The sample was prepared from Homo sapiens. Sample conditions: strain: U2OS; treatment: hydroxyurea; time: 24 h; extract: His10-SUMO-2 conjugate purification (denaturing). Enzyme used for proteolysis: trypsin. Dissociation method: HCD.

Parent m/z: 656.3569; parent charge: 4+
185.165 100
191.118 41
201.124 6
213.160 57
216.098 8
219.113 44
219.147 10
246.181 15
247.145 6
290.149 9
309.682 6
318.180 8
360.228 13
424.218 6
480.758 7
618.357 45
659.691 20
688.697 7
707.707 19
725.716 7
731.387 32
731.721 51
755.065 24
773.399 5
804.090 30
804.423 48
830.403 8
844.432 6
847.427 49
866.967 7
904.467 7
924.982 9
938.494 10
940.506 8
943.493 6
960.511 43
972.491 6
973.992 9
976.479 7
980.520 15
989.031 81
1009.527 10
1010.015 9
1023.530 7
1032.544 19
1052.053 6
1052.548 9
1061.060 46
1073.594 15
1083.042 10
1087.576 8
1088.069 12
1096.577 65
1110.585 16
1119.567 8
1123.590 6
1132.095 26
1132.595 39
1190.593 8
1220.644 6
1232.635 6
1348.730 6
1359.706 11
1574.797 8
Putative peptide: IVFAAGSPFLRDQFLLNDSREVK
Est. probability: 0.99
Calculated mass: 2621.3966 Da; Precursor mass error: +0.7 ppm; Bond coverage: 14 of 22; From protein: Zinc finger and BTB domain-containing protein 26 (ZBTB26, Q9HCK0); Location: 49-71; Taxon: Homo sapiens; Neutral mass: 2621.398 Da
Fragment matches:
185.165 100 a2
191.118 41 internal FA-CO
201.124 6 unassigned
213.160 57 b2
216.098 8 internal AGS
219.113 44 internal FA
219.147 10 internal VF-CO
246.181 15 y2
247.145 6 internal VF
290.149 9 internal FAA
309.682 6 y5++
318.180 8 internal VFA
360.228 13 b3
424.218 6 y7++
480.758 7 y8++
618.357 45 y5
659.691 20 y16+++
688.697 7 y17+++
707.707 19 y18+++
725.716 7 unassigned
731.387 32 y19+++
731.721 51 y19+++ M+1
755.065 24 y20+++
773.399 5 unassigned
804.090 30 y21+++
804.423 48 y21+++ M+1
830.403 8 y7-NH3
844.432 6 unassigned
847.427 49 y7
866.967 7 y14++
904.467 7 unassigned
924.982 9 unassigned
938.494 10 unassigned
940.506 8 y15++
943.493 6 y8-NH3
960.511 43 y8
972.491 6 unassigned
973.992 9 unassigned
976.479 7 unassigned
980.520 15 y16-NH3++
989.031 81 y16++
1009.527 10 unassigned
1010.015 9 unassigned
1023.530 7 unassigned
1032.544 19 y17++
1052.053 6 y18-H2O++
1052.548 9 y18-NH3++
1061.060 46 y18++
1073.594 15 y9
1083.042 10 unassigned
1087.576 8 y19-H2O++
1088.069 12 y19-NH3++
1096.577 65 y19++
1110.585 16 unassigned
1119.567 8 unassigned
1123.590 6 y20-NH3++
1132.095 26 y20++
1132.595 39 y20++ M+1
1190.593 8 unassigned
1220.644 6 unassigned
1232.635 6 unassigned
1348.730 6 y11
1359.706 11 unassigned
1574.797 8 unassigned